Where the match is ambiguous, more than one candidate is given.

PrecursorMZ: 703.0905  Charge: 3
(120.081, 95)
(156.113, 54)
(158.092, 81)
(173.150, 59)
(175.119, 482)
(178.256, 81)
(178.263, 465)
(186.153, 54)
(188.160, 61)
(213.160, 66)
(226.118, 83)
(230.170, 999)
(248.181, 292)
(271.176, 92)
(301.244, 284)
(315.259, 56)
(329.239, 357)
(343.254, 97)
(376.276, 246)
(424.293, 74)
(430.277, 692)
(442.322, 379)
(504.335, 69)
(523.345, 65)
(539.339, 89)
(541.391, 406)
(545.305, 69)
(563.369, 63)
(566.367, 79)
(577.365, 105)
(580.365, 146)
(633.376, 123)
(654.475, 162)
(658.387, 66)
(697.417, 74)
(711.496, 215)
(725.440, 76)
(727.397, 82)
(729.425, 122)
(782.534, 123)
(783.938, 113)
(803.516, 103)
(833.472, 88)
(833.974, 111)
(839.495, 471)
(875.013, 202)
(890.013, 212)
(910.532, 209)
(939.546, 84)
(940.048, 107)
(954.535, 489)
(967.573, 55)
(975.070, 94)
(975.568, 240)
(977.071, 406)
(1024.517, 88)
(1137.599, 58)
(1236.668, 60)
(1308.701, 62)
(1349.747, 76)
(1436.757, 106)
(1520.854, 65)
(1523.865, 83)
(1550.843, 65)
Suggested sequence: [+229.1629]-VLVLGATNRPQALDAALR
Confidence: almost certain
Not ruled out: none
PTMs: a TMT 6/10/11-plex tag on the N-terminus
Calculated monoisotopic mass: 2106.2476 Da
Error: +1.0 ppm
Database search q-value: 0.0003
Measured neutral mass: 2106.250 Da
Residues whose order the peaks leave open: T7-R9, P10-Q11
Interpreted peaks: 175.119 [y1], 430.277 [y4], 545.305 [y5], 658.387 [y6], 729.425 [y7], 954.535 [y9], 727.397 [y14²⁺], 783.938 [y15²⁺], 833.472 [y16²⁺], 890.013 [y17²⁺], 329.239 [b1], 442.322 [b2], 541.391 [b3], 654.475 [b4], 711.496 [b5], 782.534 [b6], 577.365 [b9²⁺], 725.440 [b12²⁺], 839.495 [b14²⁺], 875.013 [b15²⁺], 910.532 [b16²⁺], 158.092 [y1-NH3], 271.176 [y2-NH3], 1308.701 [y12-NH3], 1436.757 [y14-NH3], 301.244 [a1], 697.417 [parent-NH3³⁺], 213.160 [internal LV], 226.118 [internal PQ], 230.170 [intact tag], 833.974 [y16²⁺ M+1]

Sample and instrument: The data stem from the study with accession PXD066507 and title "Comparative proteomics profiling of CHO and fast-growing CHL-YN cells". Sample origin: Cricetulus griseus. Experimental condition: tmt channels: CHO-K1-IgG cells, CHL-YN-IgG cells, lung tissue (triplicates); fraction: 23. Digestion: trypsin. Peptides were fragmented with HCD and the spectra were recorded on Orbitrap Fusion Lumos.